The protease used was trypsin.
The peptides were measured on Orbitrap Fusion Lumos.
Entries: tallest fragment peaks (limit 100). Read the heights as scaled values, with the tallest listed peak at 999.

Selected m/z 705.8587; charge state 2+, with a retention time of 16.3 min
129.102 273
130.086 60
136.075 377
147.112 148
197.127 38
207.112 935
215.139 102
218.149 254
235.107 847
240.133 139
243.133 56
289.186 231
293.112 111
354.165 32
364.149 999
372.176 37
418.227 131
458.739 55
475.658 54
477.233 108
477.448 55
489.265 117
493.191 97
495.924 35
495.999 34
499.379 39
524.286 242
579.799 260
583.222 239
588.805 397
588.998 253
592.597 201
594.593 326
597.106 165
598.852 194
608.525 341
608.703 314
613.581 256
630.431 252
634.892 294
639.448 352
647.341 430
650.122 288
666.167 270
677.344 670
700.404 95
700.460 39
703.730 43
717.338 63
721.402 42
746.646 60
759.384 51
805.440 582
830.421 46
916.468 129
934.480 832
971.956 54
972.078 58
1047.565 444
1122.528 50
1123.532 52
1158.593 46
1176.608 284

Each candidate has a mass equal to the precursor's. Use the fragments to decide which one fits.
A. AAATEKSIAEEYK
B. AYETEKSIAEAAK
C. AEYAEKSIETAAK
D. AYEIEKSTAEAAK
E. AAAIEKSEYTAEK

D
Matches (b and y ions) = 1 for A, 12 for B, 7 for C, 16 for D and 1 for E.

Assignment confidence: 99%
Assigned peaks: 129.102: y1-H2O, 130.086: y1-NH3, 136.075: imm(Y), 147.112: y1, 207.112: a2, 215.139: internal EI-CO, 218.149: y2, 235.107: b2, 243.133: internal EI, 289.186: y3, 293.112: internal YE, 354.165: internal EIE-H2O, 364.149: b3, 372.176: internal EIE, 418.227: y4, 458.739: y9-H2O++, 477.233: b4, 489.265: y5, 524.286: y10++, 579.799: y11-H2O++, 588.805: y11++, 677.344: y7, 717.338: b6-NH3, 805.440: y8, 916.468: y9-H2O, 934.480: y9, 1047.565: y10, 1122.528: b10, 1123.532: b10 iso1, 1158.593: y11-H2O, 1176.608: y11